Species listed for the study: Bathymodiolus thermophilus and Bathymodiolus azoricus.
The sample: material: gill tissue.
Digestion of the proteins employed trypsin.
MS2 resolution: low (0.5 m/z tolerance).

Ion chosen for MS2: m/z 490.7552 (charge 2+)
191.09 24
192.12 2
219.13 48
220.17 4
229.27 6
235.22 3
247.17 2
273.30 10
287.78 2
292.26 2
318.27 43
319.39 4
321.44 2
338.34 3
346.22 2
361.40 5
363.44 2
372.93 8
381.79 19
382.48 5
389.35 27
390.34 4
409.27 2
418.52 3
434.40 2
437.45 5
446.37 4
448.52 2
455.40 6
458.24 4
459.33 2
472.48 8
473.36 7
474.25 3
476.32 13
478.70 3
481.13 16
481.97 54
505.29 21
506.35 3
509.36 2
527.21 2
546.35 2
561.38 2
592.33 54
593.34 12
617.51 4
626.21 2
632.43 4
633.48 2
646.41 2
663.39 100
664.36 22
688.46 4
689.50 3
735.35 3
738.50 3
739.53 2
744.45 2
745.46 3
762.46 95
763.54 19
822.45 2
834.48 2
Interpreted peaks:
a2 191.09
b2 219.13
b3 318.27
y8-18(2+) 372.93
y8(2+) 381.79
b4 389.35
b5-18 458.24
b5 476.32
precursor-18(2+) 481.97
y5 505.29
y5+i 506.35
y6 592.33
y6+i 593.34
a7 632.43
y7 663.39
y7+i 664.36
y8-18 744.45
y8-17 745.46
y8 762.46
y8+i 763.54
b9 834.48
Peptide call: AFVASPSSSK - 99%
Formula: C43H69N11O15; Calculated mass: 979.4975 Da; Mass error: -1.6 ppm; Explained intensity: 79%; Bonds covered: 5 of 9; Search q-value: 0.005